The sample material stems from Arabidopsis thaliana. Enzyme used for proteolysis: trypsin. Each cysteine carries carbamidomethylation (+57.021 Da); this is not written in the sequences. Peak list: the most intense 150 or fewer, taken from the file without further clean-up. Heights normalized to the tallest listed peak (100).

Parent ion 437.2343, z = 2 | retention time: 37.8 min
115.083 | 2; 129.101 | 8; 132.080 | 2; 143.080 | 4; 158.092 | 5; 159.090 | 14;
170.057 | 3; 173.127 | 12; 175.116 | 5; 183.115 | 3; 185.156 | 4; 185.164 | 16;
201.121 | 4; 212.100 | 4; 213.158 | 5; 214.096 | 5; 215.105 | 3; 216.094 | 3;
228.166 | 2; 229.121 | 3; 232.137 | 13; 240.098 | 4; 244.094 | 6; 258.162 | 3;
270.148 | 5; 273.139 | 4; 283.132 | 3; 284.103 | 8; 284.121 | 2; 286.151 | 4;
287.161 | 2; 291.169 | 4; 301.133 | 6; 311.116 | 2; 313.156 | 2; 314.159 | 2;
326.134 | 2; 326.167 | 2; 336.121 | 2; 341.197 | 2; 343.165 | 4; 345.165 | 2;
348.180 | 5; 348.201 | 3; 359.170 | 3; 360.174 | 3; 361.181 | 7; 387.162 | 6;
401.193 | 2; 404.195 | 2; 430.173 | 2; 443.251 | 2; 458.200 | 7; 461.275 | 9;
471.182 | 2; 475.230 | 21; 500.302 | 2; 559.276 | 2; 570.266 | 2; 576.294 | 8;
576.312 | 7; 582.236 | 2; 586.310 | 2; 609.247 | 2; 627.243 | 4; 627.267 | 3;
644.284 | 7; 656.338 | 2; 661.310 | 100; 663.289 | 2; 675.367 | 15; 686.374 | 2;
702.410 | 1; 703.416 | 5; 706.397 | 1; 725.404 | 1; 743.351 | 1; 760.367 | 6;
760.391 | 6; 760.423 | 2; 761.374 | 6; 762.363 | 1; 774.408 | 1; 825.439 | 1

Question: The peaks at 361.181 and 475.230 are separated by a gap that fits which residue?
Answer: Observed 114.049, residue mass 114.043, matched to asparagine (N).

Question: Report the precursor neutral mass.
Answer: That works out to 872.454 Da: (m/z − 1.00728) × 2.

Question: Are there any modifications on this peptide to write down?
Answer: No.

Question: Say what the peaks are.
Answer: 175.116 y1 +R | 232.137 y2 +G | 361.181 y3 +E | 475.230 y4 +N | 661.310 y5 +W | 760.367 y6 +V | 213.158 b2 +IV | 158.092 y1-17 | 343.165 y3-18 | 458.200 y4-17 | 644.284 y5-17 | 743.351 y6-17 | 185.164 a2 | 286.151 internal VW | 159.090 immonium W

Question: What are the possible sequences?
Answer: IVWNEGR
Certainty: 99%
Other candidates: none

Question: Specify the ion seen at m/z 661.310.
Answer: Peak m/z 661.310 -> y5: the last 5 residues (WNEGR), charge 1+.

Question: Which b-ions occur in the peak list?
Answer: b2.

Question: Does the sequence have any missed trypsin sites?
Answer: Missed sites: 0.

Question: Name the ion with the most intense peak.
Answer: The annotation at m/z 661.310 is y5, which stands for the last 5 residues (WNEGR), charge 1+.